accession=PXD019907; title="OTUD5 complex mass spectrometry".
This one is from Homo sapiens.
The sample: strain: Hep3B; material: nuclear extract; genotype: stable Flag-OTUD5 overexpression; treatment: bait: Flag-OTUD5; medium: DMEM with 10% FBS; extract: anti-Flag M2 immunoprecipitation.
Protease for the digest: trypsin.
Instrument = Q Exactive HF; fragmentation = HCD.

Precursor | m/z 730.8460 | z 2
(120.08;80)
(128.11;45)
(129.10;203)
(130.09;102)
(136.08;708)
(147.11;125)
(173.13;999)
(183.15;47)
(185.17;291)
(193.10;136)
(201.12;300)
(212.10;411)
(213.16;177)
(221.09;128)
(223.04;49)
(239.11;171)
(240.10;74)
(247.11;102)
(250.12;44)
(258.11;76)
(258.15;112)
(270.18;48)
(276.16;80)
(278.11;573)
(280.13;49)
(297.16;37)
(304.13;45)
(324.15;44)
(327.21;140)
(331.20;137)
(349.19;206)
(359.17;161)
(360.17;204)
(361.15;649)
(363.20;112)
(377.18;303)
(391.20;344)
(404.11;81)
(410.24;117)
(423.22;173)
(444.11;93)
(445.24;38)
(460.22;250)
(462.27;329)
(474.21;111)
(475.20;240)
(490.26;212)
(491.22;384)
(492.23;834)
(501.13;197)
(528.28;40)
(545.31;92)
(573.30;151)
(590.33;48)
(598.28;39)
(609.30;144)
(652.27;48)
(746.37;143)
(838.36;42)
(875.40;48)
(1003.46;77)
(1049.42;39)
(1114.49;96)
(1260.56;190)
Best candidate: TVEQQEHWFEK
Est. probability: 0.99
Molecular formula: C66H93N17O21
Precursor error: +2.9 ppm
Species: Homo sapiens
Neutral mass: 1459.677 Da
Order not shown by the fragments: T1-V2, E3-Q4
Annotation:
(120.08;80) = imm F
(128.11;45) = n/a
(129.10;203) = y1-H2O
(130.09;102) = y1-NH3
(136.08;708) = n/a
(147.11;125) = y1
(173.13;999) = a2
(183.15;47) = n/a
(185.17;291) = n/a
(193.10;136) = n/a
(201.12;300) = b2
(212.10;411) = n/a
(213.16;177) = n/a
(221.09;128) = n/a
(223.04;49) = n/a
(239.11;171) = n/a
(240.10;74) = n/a
(247.11;102) = n/a
(250.12;44) = n/a
(258.11;76) = n/a
(258.15;112) = y2-H2O
(270.18;48) = n/a
(276.16;80) = y2
(278.11;573) = n/a
(280.13;49) = n/a
(297.16;37) = n/a
(304.13;45) = n/a
(324.15;44) = n/a
(327.21;140) = n/a
(331.20;137) = n/a
(349.19;206) = n/a
(359.17;161) = n/a
(360.17;204) = n/a
(361.15;649) = n/a
(363.20;112) = n/a
(377.18;303) = n/a
(391.20;344) = n/a
(404.11;81) = n/a
(410.24;117) = n/a
(423.22;173) = y3
(444.11;93) = n/a
(445.24;38) = n/a
(460.22;250) = n/a
(462.27;329) = n/a
(474.21;111) = n/a
(475.20;240) = n/a
(490.26;212) = n/a
(491.22;384) = n/a
(492.23;834) = n/a
(501.13;197) = n/a
(528.28;40) = n/a
(545.31;92) = n/a
(573.30;151) = n/a
(590.33;48) = n/a
(598.28;39) = n/a
(609.30;144) = y4
(652.27;48) = n/a
(746.37;143) = y5
(838.36;42) = n/a
(875.40;48) = y6
(1003.46;77) = y7
(1049.42;39) = n/a
(1114.49;96) = y8-NH3
(1260.56;190) = y9